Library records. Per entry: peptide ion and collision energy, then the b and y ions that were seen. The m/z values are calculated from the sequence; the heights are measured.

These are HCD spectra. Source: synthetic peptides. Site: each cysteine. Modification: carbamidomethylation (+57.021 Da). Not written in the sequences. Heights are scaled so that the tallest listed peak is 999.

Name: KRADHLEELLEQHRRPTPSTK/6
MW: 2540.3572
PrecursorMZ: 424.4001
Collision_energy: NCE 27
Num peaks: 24
147.113 100 y1
248.160 20 y2
284.156 40 b7+++
304.667 200 b5++
327.170 20 b8+++
361.209 100 b6++
402.559 20 b10+++
403.227 100 y10+++
425.730 80 b7++
432.245 20 y4
446.241 529 y11+++
471.267 20 b4
483.936 999 y12+++
490.251 200 b8++
521.630 260 y13+++
546.793 90 b9++
564.644 270 y14+++
604.336 20 y10++
607.659 90 y15+++
608.326 60 b5
630.346 40 y6
668.858 30 y11++
725.400 40 y12++
781.942 20 y13++

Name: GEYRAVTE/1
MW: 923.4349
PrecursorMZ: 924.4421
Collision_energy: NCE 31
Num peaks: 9
187.071 20 b2
249.108 50 y2
350.135 40 b3
506.236 240 b4
575.315 40 y5
577.273 90 b5
676.341 70 b6
738.378 999 y6
777.389 130 b7

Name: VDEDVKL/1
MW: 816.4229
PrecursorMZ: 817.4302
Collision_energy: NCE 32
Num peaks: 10
215.103 330 b2
260.197 659 y2
344.145 190 b3
359.265 180 y3
459.172 999 b4
474.292 60 y4
558.241 120 b5
603.335 100 y5
686.336 20 b6
718.362 40 y6

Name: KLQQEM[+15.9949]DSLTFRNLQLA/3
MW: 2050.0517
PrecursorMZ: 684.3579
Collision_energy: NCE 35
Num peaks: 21
203.139 999 y2
242.186 135 b2
314.177 108 b5++
331.198 54 y3
370.245 270 b3
387.694 54 b6++
445.208 67 b7++
488.724 189 b8++
498.303 94 b4
595.790 67 b10++
627.346 189 b5
714.426 81 y6
747.375 81 b12++
774.381 135 b6
804.396 594 b13++
860.938 594 b14++
889.408 202 b7
924.967 634 b15++
962.542 310 y8
976.440 229 b8
1089.525 67 b9

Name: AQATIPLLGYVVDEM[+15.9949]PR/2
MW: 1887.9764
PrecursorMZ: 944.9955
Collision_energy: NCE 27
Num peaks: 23
200.103 110 b2
271.140 80 b3
272.172 20 y2
372.188 150 b4
419.207 20 y3
485.272 110 b5
548.250 40 y4
663.277 40 y5
695.409 20 b7
702.863 200 y12++
759.405 40 y13++
762.345 50 y6
808.493 20 b8
861.413 50 y7
1024.477 40 y8
1081.498 220 y9
1194.582 70 y10
1307.666 20 y11
1341.741 90 b13
1404.719 999 y12
1517.803 30 y13
1618.851 20 y14
1689.888 10 y15

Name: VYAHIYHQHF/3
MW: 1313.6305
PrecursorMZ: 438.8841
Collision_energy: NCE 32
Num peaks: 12
166.086 290 y1
263.139 130 b2
303.145 999 y2
431.204 180 y3
471.235 90 b4
491.238 819 y7++
526.757 519 y8++
568.263 410 y4
608.288 440 y9++
731.326 879 y5
844.410 839 y6
981.469 120 y7